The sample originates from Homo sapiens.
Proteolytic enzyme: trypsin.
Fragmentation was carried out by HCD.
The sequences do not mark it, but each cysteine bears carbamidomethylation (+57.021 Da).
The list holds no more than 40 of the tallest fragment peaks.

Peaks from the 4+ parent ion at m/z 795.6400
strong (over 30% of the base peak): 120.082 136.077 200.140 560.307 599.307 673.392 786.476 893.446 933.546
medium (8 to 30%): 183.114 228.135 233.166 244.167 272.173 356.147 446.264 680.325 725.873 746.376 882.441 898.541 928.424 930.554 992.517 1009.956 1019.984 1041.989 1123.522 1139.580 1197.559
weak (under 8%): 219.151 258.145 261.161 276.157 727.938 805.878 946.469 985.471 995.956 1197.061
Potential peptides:
1. NLPPQALIEHHEEAEEMGGYFIINGIEK as its M+1 isotope, 85%
Chemical formula: C142H216N36O45S
Calculated mass: 3177.5441 Da
Backbone bonds with an ion: 8 of 27
Protein match: DNA-directed RNA polymerase I subunit RPA2 (POLR1B, Q9H9Y6)
Protein's organism: Homo sapiens
Precursor neutral mass: 3178.531 Da (M+1 peak)
Residues the ladder does not order: N1-L2, P3-G19, G25-I26, E27-K28
Labelled peaks: 120.082: F immonium, 136.077: Y immonium, 200.140: a2, 228.135: b2, 233.166: int(FI-28), 258.145: y2-18, 261.161: int(FI), 276.157: y2, 446.264: y4, 560.307: y5, 673.392: y6, 746.376: b13-17^2+, 786.476: y7, 933.546: y8, 1041.989: b19^2+, 1123.522: b20^2+, 1197.061: b21^2+, 1197.559: b21^2+ isotope